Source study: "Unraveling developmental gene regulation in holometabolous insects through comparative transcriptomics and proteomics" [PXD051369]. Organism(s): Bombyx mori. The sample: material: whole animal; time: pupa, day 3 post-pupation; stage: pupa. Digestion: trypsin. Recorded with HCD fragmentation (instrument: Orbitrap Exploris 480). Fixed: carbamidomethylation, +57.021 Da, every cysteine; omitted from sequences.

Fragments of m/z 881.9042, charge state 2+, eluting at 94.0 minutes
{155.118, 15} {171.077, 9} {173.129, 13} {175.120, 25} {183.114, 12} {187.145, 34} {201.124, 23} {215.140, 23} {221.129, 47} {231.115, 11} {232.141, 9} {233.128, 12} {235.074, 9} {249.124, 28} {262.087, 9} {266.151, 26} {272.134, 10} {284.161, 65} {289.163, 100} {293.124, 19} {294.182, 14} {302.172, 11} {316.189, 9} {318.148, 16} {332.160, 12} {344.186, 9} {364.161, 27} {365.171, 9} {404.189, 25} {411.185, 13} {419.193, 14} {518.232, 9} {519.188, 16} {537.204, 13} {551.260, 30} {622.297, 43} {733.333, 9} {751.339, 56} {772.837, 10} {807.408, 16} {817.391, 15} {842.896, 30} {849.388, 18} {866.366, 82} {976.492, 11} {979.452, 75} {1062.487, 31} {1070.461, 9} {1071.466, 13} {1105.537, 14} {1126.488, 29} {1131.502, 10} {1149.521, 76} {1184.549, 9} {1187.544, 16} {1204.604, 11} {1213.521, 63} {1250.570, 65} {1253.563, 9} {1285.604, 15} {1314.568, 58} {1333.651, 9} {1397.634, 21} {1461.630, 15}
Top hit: LSTFTSM(+15.99)LDEAFDNR
Match confidence: near certain
Lower-ranked matches: none
PTMs: oxidation on M7; Formula: C75H115N19O28S; Precursor error: +3.3 ppm; Backbone bonds with an ion: 13 of 14; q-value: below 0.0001; Precursor neutral mass: 1761.794 Da; Order not shown by the fragments: L1-S2
Peak identities: 289.163 y2+; 866.366 y7+; 1149.521 y10-CH4SO+; 979.452 y8+; 284.161 b3-H2O+; 1250.570 y11-CH4SO+; 1213.521 y10+; 1314.568 y11+; 751.339 y6+; 221.129 TF-CO internal; 622.297 y5+; 1062.487 y9-CH4SO+; 551.260 y4+; 1126.488 y9+; 249.124 TF internal; 404.189 y3+; 175.120 y1+; 201.124 b2+; 1397.634 y12-CH4SO+; 1461.630 y12+; 173.129 a2+; 183.114 b2-H2O+; 302.172 b3+; 231.115 TF-H2O internal; 272.134 y2-NH3+; 772.837 y13-H2O++; 235.074 SM(+15.99) internal; 733.333 y6-H2O+
Another precursor seems to contribute: TITLEVEASDTIENVK (2+, m/z 881.46): 215.140 b2+; 316.189 b3+; 976.492 y9+; 1105.537 y10+; 1204.604 y11+; 1333.651 y12+